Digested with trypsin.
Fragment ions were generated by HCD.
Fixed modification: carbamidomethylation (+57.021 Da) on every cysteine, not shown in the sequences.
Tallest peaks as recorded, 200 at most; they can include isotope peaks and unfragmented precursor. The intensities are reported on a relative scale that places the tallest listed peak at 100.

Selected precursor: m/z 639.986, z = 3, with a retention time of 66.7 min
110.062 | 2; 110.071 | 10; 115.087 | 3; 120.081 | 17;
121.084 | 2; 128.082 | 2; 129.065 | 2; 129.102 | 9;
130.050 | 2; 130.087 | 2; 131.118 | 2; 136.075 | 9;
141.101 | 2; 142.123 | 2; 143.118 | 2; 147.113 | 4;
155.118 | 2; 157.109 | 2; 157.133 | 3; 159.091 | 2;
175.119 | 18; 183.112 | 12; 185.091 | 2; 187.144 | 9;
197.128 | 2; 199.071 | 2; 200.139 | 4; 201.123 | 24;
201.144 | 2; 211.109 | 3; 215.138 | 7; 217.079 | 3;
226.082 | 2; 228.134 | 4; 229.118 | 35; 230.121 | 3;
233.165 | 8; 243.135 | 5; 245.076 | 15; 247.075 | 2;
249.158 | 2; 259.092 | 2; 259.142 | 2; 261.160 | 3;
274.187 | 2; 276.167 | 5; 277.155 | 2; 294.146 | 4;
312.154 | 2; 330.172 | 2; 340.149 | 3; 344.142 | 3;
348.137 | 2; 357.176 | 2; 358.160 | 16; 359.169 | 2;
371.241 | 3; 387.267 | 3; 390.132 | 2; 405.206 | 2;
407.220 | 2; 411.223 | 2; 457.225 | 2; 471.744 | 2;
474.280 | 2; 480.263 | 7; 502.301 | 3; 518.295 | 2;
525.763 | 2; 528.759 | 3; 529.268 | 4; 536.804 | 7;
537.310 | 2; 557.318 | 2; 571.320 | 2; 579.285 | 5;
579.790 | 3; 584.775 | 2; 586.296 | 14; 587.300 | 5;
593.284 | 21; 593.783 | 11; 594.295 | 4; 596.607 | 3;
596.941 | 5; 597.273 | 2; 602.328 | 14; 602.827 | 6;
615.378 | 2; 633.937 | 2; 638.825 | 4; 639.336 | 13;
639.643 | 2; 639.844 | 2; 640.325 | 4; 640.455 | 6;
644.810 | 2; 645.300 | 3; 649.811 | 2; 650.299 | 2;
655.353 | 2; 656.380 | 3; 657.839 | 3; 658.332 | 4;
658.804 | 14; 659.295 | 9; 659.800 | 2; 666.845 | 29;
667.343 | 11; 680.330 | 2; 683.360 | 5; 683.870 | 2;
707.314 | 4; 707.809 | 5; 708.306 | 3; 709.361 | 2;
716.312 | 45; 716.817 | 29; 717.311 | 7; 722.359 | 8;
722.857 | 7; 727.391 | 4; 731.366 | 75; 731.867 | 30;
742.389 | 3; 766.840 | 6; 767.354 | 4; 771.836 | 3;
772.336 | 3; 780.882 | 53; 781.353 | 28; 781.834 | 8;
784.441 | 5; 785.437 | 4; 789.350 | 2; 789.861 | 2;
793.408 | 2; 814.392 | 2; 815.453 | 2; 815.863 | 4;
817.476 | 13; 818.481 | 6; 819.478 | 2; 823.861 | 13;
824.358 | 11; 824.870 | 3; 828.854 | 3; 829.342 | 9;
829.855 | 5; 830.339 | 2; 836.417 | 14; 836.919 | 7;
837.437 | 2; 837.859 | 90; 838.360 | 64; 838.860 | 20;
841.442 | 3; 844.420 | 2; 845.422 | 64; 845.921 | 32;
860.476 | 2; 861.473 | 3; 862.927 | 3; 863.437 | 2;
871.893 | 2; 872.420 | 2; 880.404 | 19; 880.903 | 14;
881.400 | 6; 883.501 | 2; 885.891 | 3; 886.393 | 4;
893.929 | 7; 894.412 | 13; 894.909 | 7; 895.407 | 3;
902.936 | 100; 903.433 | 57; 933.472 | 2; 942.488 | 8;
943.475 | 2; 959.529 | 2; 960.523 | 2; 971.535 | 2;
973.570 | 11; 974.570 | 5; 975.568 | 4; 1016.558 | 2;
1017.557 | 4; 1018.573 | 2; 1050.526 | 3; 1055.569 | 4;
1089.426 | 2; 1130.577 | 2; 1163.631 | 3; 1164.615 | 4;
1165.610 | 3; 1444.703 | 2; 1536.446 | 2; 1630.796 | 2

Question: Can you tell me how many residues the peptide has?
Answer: 15 residues.

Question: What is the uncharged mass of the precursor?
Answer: 1916.936 Da, which is the difference m/z − 1.00728 multiplied by 3.

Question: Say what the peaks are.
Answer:
157.11  y1-18
159.09  immonium W
175.12  y1
187.14  int LT-28
197.13  int LT-18
201.12  a2
211.11  b2-18
215.14  int LT
229.12  b2
230.12  b2 isotope
245.08  int DE
259.09  int EE
340.15  b3-18
358.16  b3
390.13  int EEM
457.23  b4
471.74  y7-17^2
474.28  y3
480.26  y7^2
536.80  y8^2
537.31  y8^2 isotope
602.33  y9^2
602.83  y9^2 isotope
657.84  y10-18^2
658.33  y10-17^2
666.85  y10^2
667.34  y10^2 isotope
722.36  y11-18^2
722.86  y11-18^2 isotope
731.37  y11^2
731.87  y11^2 isotope
836.42  y13-18^2
836.92  y13-18^2 isotope
841.44  y6-17
845.42  y13^2
845.92  y13^2 isotope
872.42  b14^2
893.93  y14-18^2
902.94  y14^2
903.43  y14^2 isotope
942.49  y7-17
1055.57  y8-17
1444.70  y11-17

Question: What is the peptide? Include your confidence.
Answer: IDEVEEMLTNNRIWR
Conf.: 99%

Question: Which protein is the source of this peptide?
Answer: NADH dehydrogenase [ubiquinone] iron-sulfur protein 2, mitochondrial (Ndufs2, Q91WD5, Mus musculus), residues 255 to 269.

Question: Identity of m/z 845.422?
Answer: m/z: 845.422 | Ion: y13^2 | Description: the last 13 residues (EVEEMLTNNRIWR), charge 2+

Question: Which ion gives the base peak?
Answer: The peak at m/z 902.936 belongs to y14^2, i.e. the last 14 residues (DEVEEMLTNNRIWR), charge 2+.

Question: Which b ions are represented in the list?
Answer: b2, b3, b4 and b14.